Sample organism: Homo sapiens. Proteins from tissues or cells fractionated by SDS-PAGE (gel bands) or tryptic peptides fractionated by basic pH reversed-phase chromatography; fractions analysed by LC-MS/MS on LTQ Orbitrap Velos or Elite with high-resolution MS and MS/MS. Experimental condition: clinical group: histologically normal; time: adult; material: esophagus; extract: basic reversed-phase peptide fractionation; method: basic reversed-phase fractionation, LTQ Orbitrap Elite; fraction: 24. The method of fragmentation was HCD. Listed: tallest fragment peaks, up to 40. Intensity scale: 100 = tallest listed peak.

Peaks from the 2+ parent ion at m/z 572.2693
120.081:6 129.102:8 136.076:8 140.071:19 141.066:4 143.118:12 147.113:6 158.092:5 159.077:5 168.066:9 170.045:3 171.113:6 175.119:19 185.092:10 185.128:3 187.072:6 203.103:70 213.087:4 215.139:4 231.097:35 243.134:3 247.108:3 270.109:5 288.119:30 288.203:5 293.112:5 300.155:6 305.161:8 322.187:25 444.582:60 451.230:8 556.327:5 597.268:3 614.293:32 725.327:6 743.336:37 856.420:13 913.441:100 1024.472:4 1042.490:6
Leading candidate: TEGLEYEFR [0.99]
Modifications: none
Error: -0.3 ppm
Share of listed intensity explained: 78%
Backbone bonds with an ion: 8 of 8
Protein: Titin (TTN, Q8WZ42)
Protein positions: 21168-21176
Organism: Homo sapiens
Interpreted peaks: 120.081 is imm. F | 136.076 is imm. Y | 143.118 is internal-GL-28 | 158.092 is y_1-17 | 159.077 is internal-EG-28 | 171.113 is internal-GL | 175.119 is y_1 | 187.072 is internal-EG | 203.103 is a_2 | 213.087 is b_2-18 | 215.139 is internal-LE-28 | 231.097 is b_2 | 243.134 is internal-LE | 270.109 is b_3-18 | 288.119 is b_3 | 293.112 is internal-EY | 300.155 is internal-EGL | 305.161 is y_2-17 | 322.187 is y_2 | 451.230 is y_3 | 597.268 is y_4-17 | 614.293 is y_4 | 725.327 is y_5-18 | 743.336 is y_5 | 856.420 is y_6 | 913.441 is y_7 | 1024.472 is y_8-18 | 1042.490 is y_8